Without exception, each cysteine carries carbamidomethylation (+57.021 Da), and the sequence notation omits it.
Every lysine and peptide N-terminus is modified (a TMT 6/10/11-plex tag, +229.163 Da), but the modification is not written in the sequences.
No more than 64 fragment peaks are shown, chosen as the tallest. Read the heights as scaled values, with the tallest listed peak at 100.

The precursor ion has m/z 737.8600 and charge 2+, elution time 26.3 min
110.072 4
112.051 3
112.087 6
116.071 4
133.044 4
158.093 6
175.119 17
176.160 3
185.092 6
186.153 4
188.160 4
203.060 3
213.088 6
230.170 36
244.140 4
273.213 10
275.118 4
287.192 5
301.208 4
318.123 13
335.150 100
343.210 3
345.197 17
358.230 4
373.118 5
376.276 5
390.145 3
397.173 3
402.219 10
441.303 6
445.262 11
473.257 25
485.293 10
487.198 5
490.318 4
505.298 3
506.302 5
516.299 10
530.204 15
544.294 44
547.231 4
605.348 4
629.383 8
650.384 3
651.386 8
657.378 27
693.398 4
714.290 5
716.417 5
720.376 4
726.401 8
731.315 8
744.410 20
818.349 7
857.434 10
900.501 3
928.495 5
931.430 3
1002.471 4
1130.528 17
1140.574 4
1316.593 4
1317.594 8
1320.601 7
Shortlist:
- DGAALSPSPDCR - strong
Mods: only the fixed ones
Calculated monoisotopic mass: 1473.7085 Da
Precursor mass error: -2.1 ppm
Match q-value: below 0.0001
Protein match: Titin (Ttn, A2ASS6)
Position in protein: 4475-4486
Organism: Mus musculus
Observed mass: 1473.705 Da
Order taken from the database: P7-S8, P9-D10
Explained peaks:
335.150	y2
544.294	b4
230.170	intact tag
657.378	b5
473.257	b3
744.410	b6
345.197	b1
1130.528	y11
175.119	y1
530.204	y4-NH3
318.123	y2-NH3
445.262	a3
516.299	a4
402.219	b2
629.383	a5
731.315	y6
726.401	b6-H2O
818.349	y7
185.092	internal-SP
158.093	y1-NH3
112.087	immonium R-NH3
213.088	internal-PD
928.495	b8
716.417	a6
373.118	internal-PDC
714.290	y6-NH3
1002.471	y9
133.044	immonium C(cam)
1140.574	b10
547.231	y4
900.501	a8
931.430	y8
397.173	internal-PSPD

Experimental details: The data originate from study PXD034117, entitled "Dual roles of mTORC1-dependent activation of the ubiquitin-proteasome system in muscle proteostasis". The biological source of the sample is Mus musculus. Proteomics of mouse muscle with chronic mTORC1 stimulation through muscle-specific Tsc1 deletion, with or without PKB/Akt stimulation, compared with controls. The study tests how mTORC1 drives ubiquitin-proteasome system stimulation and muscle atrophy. Experimental condition: material: skeletal muscle. The enzyme used for digestion was trypsin. Analysis was carried out on Q Exactive HF.